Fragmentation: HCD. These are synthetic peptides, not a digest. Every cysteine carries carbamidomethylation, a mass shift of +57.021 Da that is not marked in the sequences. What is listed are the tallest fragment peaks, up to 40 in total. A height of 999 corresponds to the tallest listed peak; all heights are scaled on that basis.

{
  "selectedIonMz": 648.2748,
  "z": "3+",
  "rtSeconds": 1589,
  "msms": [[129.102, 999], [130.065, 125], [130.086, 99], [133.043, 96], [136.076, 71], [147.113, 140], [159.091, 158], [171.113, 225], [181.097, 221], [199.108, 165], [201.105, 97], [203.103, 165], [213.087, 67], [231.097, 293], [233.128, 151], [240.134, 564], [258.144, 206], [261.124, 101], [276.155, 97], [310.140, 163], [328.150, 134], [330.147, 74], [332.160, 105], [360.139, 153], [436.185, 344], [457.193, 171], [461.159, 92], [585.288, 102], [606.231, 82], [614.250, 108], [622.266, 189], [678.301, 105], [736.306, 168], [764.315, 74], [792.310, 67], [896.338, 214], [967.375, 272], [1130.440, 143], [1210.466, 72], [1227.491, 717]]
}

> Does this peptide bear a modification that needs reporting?
No modification to report.

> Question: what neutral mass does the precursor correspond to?
1941.803 Da. Working: subtract the proton mass 1.00728 from the m/z, then multiply by 3.

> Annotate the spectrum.
147.113: y1 +K; 276.155: y2 +E; 436.185: y3 +C; 622.266: y4 +W; 736.306: y5 +N; 896.338: y6 +C; 967.375: y7 +A; 1130.440: y8 +Y; 1227.491: y9 +P; 614.250: y9^2; 678.301: y10^2 +K; 330.147: b3 +MPT; 129.102: y1-H2O; 130.086: y1-NH3; 258.144: y2-H2O; 1210.466: y9-NH3; 201.105: a2; 171.113: internal PT-CO; 181.097: internal PT-H2O; 199.108: internal PT; 203.103: internal TE-CO; 213.087: internal TE-H2O; 231.097: internal TE; 233.128: internal PY-CO; 261.124: internal PY; 310.140: internal PTE-H2O; 328.150: internal PTE; 332.160: internal PYA; 360.139: internal TEE; 457.193: internal PTEE; 461.159: internal CNW; 585.288: internal PTEEK; 606.231: internal PYACN; 792.310: internal PYACNW; 133.043: imm. C(cam); 136.076: imm. Y; 159.091: imm. W

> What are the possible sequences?
MPTEEKPYACNWCEK
Estimated confidence: 99%
Other contenders: none

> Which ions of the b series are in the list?
b3.